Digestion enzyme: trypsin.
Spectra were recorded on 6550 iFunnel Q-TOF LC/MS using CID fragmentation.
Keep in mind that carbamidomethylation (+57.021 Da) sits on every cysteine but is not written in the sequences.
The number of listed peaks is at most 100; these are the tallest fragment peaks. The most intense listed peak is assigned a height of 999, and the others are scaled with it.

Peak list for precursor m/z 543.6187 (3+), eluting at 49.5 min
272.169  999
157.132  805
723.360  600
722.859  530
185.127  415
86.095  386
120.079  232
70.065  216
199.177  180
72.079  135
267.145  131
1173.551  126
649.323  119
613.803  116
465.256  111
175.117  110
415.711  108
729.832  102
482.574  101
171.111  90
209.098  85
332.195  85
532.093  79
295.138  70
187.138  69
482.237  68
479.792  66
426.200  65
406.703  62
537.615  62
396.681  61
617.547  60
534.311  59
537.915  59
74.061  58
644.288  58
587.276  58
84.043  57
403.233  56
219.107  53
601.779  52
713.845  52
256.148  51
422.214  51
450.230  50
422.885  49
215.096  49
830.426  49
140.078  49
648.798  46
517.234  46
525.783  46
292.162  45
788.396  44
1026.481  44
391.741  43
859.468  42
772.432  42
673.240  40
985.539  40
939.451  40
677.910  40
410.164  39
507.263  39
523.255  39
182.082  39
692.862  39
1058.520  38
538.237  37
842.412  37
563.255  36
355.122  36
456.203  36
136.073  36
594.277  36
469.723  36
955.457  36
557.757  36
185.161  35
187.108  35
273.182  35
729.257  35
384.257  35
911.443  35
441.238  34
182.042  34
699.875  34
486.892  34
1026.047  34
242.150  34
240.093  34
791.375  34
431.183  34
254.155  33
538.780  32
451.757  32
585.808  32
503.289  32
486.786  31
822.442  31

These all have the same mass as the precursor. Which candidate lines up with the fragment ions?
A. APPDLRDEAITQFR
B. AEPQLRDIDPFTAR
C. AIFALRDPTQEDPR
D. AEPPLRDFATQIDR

C - AIFALRDPTQEDPR. Tally of matched b and y ions: 1 for A, 2 for B, 10 for C and 3 for D.

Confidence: firm
Matched peaks:
- 175.117: y_1
- 272.169: y_2
- 644.288: y_5
- 613.803: y_10^2+
- 649.323: y_11^2+
- 722.859: y_12^2+
- 482.237: y_12^3+
- 185.127: b_2
- 332.195: b_3
- 403.233: b_4
- 985.539: b_9
- 713.845: y_12-18^2+
- 157.132: a_2
- 537.615: prec-18^3+
- 456.203: internal-PTQE
- 70.065: imm. P
- 84.043: imm. E-18
- 86.095: imm. L/I
- 120.079: imm. F
- 482.574: y_12^3+ isotope
- 723.360: y_12^2+ isotope